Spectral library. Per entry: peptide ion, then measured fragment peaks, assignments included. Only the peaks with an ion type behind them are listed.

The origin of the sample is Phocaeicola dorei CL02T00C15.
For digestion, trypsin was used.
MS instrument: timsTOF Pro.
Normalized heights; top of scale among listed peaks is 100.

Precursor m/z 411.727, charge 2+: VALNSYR
<peaks>
[539.253, 49%] y4
[635.315, 17%] y5-NH3
[652.342, 43%] y5
[723.380, 100%] y6
</peaks>
Chance of being right: 95%

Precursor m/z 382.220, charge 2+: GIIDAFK
<peaks>
[284.202, 1%] b3
[294.183, 6%] y2
[300.157, 3%] int. IDA
[353.712, 1%] y6++
[365.218, 13%] y3
[373.217, 1%] precursor-H2O++
[447.225, 4%] int. IDAF
[463.221, 1%] y4-NH3
[480.245, 41%] y4
[575.316, 3%] y5-H2O
[593.328, 100%] y5
</peaks>
Chance of being right: 99%

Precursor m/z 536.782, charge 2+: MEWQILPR
<peaks>
[261.090, 23%] b2
[272.170, 12%] y2
[385.258, 29%] y3
[398.231, 23%] y6-NH3++
[498.342, 61%] y4
[528.269, 18%] precursor-NH3++
[575.228, 16%] b4
[626.402, 100%] y5
[812.475, 90%] y6
[941.515, 39%] y7
</peaks>
Chance of being right: 99%